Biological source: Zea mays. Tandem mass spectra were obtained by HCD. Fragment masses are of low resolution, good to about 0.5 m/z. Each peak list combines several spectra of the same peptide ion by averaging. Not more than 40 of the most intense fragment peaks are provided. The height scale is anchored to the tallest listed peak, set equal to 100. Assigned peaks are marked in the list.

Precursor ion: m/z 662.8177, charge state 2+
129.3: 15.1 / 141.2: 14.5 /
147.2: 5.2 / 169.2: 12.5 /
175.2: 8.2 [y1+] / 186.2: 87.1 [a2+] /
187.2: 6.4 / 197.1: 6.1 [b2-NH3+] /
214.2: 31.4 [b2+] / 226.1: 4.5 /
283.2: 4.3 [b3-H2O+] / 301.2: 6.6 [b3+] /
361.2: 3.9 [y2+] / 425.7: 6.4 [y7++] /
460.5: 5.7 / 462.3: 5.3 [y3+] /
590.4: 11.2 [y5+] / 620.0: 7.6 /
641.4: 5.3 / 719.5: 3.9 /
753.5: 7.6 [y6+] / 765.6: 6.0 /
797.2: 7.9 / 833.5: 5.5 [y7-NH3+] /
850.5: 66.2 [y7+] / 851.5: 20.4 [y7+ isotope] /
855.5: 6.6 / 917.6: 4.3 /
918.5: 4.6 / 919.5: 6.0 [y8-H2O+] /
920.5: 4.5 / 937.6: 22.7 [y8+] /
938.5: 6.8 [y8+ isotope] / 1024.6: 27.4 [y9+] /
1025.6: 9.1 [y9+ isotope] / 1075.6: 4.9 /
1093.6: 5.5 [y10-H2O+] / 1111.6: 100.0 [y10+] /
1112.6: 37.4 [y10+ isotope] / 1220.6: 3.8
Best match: NVSSSPYGATWR - almost certain, 99%
Share of listed intensity explained: 80%